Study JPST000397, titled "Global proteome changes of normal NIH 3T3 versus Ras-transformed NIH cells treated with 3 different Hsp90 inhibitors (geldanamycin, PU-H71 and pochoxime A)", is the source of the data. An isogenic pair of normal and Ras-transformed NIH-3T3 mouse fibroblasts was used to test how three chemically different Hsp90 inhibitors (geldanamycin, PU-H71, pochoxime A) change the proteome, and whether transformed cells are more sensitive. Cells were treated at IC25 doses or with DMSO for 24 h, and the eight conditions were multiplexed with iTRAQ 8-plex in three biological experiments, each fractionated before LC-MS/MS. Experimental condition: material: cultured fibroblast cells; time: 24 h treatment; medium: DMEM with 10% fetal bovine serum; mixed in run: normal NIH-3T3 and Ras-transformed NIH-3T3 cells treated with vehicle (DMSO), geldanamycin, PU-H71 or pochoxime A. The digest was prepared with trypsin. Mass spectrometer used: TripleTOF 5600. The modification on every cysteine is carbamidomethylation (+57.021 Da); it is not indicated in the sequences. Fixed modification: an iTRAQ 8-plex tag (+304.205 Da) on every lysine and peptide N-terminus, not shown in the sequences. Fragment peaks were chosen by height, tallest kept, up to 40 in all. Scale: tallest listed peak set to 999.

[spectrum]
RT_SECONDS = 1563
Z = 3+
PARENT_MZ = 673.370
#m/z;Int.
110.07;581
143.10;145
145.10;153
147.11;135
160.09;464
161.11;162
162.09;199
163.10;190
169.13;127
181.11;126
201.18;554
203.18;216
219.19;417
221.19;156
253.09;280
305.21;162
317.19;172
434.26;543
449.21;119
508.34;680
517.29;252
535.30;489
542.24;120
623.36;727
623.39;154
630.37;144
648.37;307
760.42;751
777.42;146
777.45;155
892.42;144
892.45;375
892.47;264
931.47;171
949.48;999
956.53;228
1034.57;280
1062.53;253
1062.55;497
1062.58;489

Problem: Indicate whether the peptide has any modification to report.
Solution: No, none to report.

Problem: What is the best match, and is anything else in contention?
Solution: ETLEDGLPVHDGK, probability 0.99

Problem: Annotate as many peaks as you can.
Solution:
m/z 508.34: y2
m/z 623.36: y3
m/z 760.42: y4
m/z 956.53: y6
m/z 434.26: b1
m/z 535.30: b2
m/z 648.37: b3
m/z 777.42: b4
m/z 892.45: b5
m/z 949.48: b6
m/z 1062.55: b7
m/z 517.29: b2-H2O
m/z 630.37: b3-H2O
m/z 931.47: b6-H2O
m/z 253.09: internal HD
m/z 449.21: internal PVHD
m/z 110.07: immonium H
m/z 305.21: tag ion

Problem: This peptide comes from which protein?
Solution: Heme oxygenase 2 (Hmox2, O70252), residues 246 to 258.

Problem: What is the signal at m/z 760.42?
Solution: You are looking at y4 at m/z 760.42, which corresponds to the last 4 residues (HDGK), charge 1+.

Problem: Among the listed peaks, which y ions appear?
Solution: y2, y3, y4 and y6.